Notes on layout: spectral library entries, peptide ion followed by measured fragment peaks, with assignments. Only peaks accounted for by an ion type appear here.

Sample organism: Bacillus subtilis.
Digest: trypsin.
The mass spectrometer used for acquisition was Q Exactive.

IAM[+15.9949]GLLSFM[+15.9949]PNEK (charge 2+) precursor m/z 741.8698
[102.055,151][immonium E] [120.081,205][immonium F] [129.102,367][y(1)-18] [130.086,159][y(1)-17] [147.113,263][y(1)] [157.134,232][a(2)]
[185.128,244][b(2)] [258.144,61][y(2)-18] [276.100,151][int. AM[+15.9949]G] [318.148,379][int. M[+15.9949]GL] [332.164,80][b(3)] [341.145,235][int. PNE]
[361.191,229][a(4)] [389.182,430][b(4)] [431.228,146][int. M[+15.9949]GLL] [438.270,183][b(5)-64] [470.221,154][y(4)-17] [474.273,395][a(5)]
[487.248,999][y(4)] [502.268,228][b(5)] [634.281,277][y(5)] [781.344,217][y(6)] [804.379,319][y(7)-64] [868.384,919][y(7)]
[917.462,409][y(8)-64] [981.466,661][y(8)] [1151.570,371][y(10)] [1234.601,70][y(11)-64]
Estimated confidence: confident

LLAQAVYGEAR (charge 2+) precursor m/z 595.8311
[101.070,155][immonium Q] [136.075,278][immonium Y] [175.118,502][y(1)] [199.178,999][a(2)] [227.174,791][b(2)] [246.153,284][y(2)]
[432.222,188][y(4)] [694.344,699][y(6)] [765.388,830][y(7)] [893.449,256][y(8)] [964.476,759][y(9)]
Estimated confidence: confident

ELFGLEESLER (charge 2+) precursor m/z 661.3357
[102.055,94][a(1)] [120.081,999][immonium F] [143.117,80][int. GL-28] [171.113,34][int. GL] [175.118,176][y(1)] [201.124,65][int. SL]
[205.097,94][int. FG] [215.138,617][a(2)] [225.123,79][b(2)-18] [233.163,263][int. LF-28] [243.134,323][b(2)] [261.160,96][int. LF]
[300.156,23][int. GLE] [304.157,34][y(2)] [318.179,42][int. LFG] [372.192,188][b(3)-18] [390.203,18][b(3)] [429.215,166][b(4)-18]
[447.220,23][b(4)] [504.283,170][y(4)] [531.270,25][y(9)-18^2] [540.269,27][y(9)^2] [633.312,339][y(5)] [744.343,42][y(6)-18]
[762.369,590][y(6)] [875.436,185][y(7)] [932.459,727][y(8)] [1079.547,461][y(9)]
Estimated confidence: confident

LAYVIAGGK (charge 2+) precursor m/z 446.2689
[129.102,217][y(1)-18] [130.086,61][y(1)-17] [136.075,999][immonium Y] [147.113,141][y(1)] [157.134,956][a(2)] [185.128,540][b(2)]
[187.107,185][y(2)-17] [204.134,112][y(2)] [261.156,389][y(3)] [314.180,19][y(4)-18] [332.192,616][y(4)] [334.176,97][int. AYV]
[348.192,125][b(3)] [354.210,18][y(7)^2] [376.225,100][int. YVI] [437.262,38][prec-18^2] [544.342,446][y(6)] [707.406,878][y(7)]
[778.451,441][y(8)]
Estimated confidence: confident